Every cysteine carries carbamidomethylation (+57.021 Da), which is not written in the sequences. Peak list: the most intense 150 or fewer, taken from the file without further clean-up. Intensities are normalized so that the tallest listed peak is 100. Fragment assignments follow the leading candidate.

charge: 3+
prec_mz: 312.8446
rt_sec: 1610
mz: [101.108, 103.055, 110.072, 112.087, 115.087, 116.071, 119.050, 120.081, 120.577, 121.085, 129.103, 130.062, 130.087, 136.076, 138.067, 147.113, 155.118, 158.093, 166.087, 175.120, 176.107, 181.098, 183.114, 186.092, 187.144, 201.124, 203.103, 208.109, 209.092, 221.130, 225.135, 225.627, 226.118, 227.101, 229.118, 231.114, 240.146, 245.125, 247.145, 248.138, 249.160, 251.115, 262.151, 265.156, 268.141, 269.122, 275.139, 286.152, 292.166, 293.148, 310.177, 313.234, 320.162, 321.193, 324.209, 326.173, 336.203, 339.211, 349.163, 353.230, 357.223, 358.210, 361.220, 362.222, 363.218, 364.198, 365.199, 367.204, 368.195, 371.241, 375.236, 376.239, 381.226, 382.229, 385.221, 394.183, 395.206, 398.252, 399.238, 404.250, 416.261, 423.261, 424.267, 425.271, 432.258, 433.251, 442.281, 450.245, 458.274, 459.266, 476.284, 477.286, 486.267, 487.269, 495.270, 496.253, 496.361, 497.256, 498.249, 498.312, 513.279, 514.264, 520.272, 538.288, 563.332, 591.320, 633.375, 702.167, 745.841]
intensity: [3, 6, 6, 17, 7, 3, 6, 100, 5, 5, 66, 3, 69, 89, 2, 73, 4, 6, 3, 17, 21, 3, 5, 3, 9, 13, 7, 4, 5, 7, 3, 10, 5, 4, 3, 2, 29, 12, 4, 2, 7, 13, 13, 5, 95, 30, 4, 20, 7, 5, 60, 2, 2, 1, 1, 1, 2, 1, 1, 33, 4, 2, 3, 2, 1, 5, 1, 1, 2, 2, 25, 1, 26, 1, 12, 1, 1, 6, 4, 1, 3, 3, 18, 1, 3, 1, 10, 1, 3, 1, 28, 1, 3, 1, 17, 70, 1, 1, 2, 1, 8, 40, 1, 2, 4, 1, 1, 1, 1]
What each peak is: 268.141: b2-H2O | 136.076: immonium Y | 147.113: y1 | 496.253: b4-H2O | 130.087: y1-NH3 | 129.103: y1-H2O | 310.177: y2 | 514.264: b4 | 269.122: b2-NH3 | 381.226: b3-H2O | 286.152: b2 | 112.087: immonium R-NH3 | 201.124: int. LD-CO | 385.221: int. RLD | 292.166: y2-H2O | 293.148: y2-NH3 | 399.238: b3 | 423.261: y3 | 101.108: immonium K | 486.267: a4 | 229.118: int. LD | 371.241: a3 | 538.288: y4 | 382.229: b3-H2O+i | 497.256: b4-H2O+i | 487.269: a4+i
Suggested sequence: ERLDIYK
Confidence in the match: firm, 99%
Also possible: none close
Modifications: none
Mass error: +4.6 ppm
Backbone bonds with an ion: 5 of 6
From protein: D-lactate dehydrogenase (HMPREF9195_01426, A0AA87NM46)
Measured neutral mass: 935.512 Da

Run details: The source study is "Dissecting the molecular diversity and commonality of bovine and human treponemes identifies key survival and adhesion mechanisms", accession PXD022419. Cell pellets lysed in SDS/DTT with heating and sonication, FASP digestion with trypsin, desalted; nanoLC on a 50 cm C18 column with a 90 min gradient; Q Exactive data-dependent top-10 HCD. Proteins were proteolysed with trypsin. Acquisition instrument: Q Exactive.